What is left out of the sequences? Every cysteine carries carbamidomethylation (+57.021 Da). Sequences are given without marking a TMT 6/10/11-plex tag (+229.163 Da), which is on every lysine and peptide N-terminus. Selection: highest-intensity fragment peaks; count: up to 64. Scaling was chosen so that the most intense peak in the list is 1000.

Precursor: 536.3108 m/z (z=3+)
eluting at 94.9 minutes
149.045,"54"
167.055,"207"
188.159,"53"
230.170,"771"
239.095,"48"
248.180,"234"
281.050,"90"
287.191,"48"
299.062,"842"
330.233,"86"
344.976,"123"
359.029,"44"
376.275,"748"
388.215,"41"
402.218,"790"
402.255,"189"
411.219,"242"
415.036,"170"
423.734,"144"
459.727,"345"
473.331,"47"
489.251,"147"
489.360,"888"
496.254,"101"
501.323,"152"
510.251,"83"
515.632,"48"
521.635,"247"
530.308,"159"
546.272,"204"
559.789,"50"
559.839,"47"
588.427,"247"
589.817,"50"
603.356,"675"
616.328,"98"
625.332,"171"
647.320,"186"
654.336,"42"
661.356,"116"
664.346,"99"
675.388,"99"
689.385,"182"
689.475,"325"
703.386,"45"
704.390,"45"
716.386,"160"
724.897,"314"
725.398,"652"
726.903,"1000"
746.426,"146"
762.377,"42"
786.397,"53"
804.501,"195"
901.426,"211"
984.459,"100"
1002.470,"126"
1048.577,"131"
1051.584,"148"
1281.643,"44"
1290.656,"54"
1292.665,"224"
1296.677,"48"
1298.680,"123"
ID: GDSGTRDTVLK
Match probability: 0.99
PTMs: only the fixed ones; Share of listed intensity explained: 47%; Backbone bonds with an ion: 10 of 10; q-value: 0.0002; Species: Homo sapiens; Stretches of unproven order: none
Peak labels: intact tag 230.17, b1 287.19, y1 376.28, b2 402.22, b7^2 459.73, b3 489.25, y2 489.36, b8^2 510.25, p-H2O^3 530.31, b4 546.27, b9^2 559.79, y8^2 559.84, y3 588.43, y9^2 603.36, b10^2 616.33, b5 647.32, y4 689.48, b6-NH3 786.40, y5 804.50, b7-NH3 901.43, b8-NH3 1002.47

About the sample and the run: The material is from Homo sapiens. Sample conditions: material: lung tissue; clinical group: never-smoker lung adenocarcinoma without EGFR or ALK alteration; extract: tryptic peptides, high-pH reversed-phase fraction, global proteome; fraction: 10. Proteins were digested with trypsin. Data were collected with HCD fragmentation on Q Exactive.